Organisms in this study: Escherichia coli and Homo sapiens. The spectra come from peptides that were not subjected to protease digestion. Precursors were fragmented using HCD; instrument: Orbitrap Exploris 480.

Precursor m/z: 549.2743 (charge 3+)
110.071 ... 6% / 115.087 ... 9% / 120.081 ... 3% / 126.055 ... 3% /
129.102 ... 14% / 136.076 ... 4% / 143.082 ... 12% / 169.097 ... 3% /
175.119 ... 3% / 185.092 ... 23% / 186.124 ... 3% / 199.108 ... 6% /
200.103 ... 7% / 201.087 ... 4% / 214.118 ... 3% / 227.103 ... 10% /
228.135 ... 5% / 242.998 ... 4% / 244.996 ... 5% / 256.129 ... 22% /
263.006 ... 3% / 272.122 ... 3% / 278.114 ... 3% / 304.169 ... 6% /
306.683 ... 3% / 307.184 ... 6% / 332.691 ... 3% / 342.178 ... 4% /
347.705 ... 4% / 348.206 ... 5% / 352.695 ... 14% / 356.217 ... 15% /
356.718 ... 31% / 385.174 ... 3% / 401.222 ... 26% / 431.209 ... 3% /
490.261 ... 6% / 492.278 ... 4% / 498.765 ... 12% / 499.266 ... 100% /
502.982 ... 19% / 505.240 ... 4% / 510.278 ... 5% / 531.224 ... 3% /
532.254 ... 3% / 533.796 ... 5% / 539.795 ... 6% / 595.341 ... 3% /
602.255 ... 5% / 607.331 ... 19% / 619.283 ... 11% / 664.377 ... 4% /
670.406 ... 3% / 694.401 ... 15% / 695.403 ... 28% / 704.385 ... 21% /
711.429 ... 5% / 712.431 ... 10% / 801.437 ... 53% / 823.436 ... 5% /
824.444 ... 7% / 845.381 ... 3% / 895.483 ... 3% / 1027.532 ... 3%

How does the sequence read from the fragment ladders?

Since the precursor at m/z 549.2743 has charge 3+, its neutral mass is 1644.801 Da.

The y-ion series, read from the C-terminus, with a start of 19.018 (water plus a proton):
y(n) 510.278: +491.260 = unidentified residues
y(n) 607.331: +97.053 = P
y(n) 704.385: +97.054 = P
y(n) 801.437: +97.052 = P
y(n) 1027.532: +226.095 = maybe E + P; order not shown
Interval from the last y ion to the full peptide (MH+): 618.28 = unidentified residues

The b ladder begins at 1.007 (a proton) and is read from the N-terminus:
b2 143.082: +142.075 = maybe A + A
b3 214.118: +71.036 = A
b4 342.178: +128.060 = Q
b5 505.240: +163.062 = Y
b6 619.283: +114.043 = N
b8 845.381: +226.098 = maybe E + P; order not shown

Reading, N- to C-terminus: (142.075 Da)AQYN(226.098 Da)PPP(491.260 Da) (unresolved stretches are given as masses).

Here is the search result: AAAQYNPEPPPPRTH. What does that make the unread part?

AA accounts for the 142.075 gap (calc. 142.074).
PE accounts for the 226.098 gap (calc. 226.095).
PRTH accounts for the 491.260 gap (calc. 491.260).
The whole peptide comes to 1644.801 Da, against 1644.801 measured.

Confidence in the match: 0.99
What each peak is:
  110.07 imm(H)
  115.09 a2
  136.08 imm(Y)
  143.08 b2
  186.12 a3
  214.12 b3
  304.17 y5^2
  342.18 b4
  352.70 y6^2
  401.22 y7^2
  505.24 b5
  510.28 y4
  602.26 b6-NH3
  607.33 y5
  619.28 b6
  704.39 y6
  801.44 y7
  845.38 b8
  1027.53 y9